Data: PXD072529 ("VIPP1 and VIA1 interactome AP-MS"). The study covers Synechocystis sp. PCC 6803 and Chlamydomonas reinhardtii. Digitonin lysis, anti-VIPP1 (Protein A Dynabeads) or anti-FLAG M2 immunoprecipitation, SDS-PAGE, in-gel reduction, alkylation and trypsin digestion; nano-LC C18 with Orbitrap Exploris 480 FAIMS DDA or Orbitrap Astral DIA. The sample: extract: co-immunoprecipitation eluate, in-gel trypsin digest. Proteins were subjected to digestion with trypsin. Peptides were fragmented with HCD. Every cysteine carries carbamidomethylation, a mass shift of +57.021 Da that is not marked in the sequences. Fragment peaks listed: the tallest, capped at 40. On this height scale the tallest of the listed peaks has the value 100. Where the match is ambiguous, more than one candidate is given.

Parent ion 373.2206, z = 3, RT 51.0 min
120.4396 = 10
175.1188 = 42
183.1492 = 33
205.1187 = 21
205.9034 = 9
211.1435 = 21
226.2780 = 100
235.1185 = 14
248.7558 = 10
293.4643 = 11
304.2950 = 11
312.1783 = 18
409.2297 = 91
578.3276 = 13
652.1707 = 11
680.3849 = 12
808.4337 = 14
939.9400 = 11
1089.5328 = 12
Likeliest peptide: PLVGAGTIPHR, probability 99%
Modified residues: none; Formula: C50H84N16O13; Cleavages seen: 6 of 10; Order taken from the database: P1-L2, G4-A5, G6-I8
Annotated peaks:
120.4396 = 10 (none)
175.1188 = 42 (y1)
183.1492 = 33 (a2)
205.1187 = 21 (y3++)
205.9034 = 9 (none)
211.1435 = 21 (b2)
226.2780 = 100 (none)
235.1185 = 14 (internal PH)
248.7558 = 10 (none)
293.4643 = 11 (none)
304.2950 = 11 (none)
312.1783 = 18 (y2)
409.2297 = 91 (y3)
578.3276 = 13 (b7-H2O)
652.1707 = 11 (none)
680.3849 = 12 (y6)
808.4337 = 14 (y8)
939.9400 = 11 (none)
1089.5328 = 12 (none)